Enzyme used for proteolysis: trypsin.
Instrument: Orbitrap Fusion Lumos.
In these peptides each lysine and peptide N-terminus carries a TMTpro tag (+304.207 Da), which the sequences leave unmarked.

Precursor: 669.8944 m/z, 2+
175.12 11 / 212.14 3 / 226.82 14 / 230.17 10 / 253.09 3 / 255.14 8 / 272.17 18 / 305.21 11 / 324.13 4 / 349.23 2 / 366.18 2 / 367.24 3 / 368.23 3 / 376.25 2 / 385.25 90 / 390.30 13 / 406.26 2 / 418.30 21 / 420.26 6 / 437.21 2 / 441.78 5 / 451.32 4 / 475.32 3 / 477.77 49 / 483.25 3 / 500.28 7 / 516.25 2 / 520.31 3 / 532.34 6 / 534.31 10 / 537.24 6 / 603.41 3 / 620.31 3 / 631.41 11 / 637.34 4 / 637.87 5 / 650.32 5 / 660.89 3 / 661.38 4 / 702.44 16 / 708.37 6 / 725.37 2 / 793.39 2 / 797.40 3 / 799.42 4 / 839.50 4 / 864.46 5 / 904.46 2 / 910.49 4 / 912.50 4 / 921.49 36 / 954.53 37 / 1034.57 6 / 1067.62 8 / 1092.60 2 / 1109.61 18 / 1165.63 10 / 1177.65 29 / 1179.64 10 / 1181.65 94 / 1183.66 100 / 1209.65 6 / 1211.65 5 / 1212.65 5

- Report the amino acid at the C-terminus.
  Arginine, R.

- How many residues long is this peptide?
  Residues: 10.

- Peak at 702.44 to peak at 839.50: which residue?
  gap=137.06; residue=histidine (H); residue mass=137.06

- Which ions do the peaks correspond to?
  175.12 = y1+ +R; 272.17 = y2+ +P; 385.25 = y3+ +L; 500.28 = y4+ +D; 637.34 = y5+ +H; 708.37 = y6+ +A; 864.46 = y8+ +GV; 921.49 = y9+ +G; 418.30 = b1+ +I; 475.32 = b2+ +G; 532.34 = b3+ +G; 631.41 = b4+ +V; 702.44 = b5+ +A; 839.50 = b6+ +H; 420.26 = b6++; 954.53 = b7+ +D; 477.77 = b7++; 1067.62 = b8+ +L; 534.31 = b8++; 255.14 = y2-NH3+; 367.24 = y3-H2O+; 368.23 = y3-NH3+; 483.25 = y4-NH3+; 620.31 = y5-NH3+; 904.46 = y9-NH3+; 390.30 = a1+; 603.41 = a4+; 660.89 = parent-H2O++; 661.38 = parent-NH3++; 253.09 = internal-HD; 324.13 = internal-AHD; 366.18 = internal-HDL; 437.21 = internal-AHDL; 305.21 = whole tag

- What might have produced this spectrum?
  IGGVAHDLPR
Confidence: confident, 99%
Next best: n/a

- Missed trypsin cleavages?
  There are none.

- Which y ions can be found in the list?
  y1, y2, y3, y4, y5, y6, y8 and y9.

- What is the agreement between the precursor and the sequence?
  Since the calculated m/z is 669.8943, the error works out to +0.2 ppm.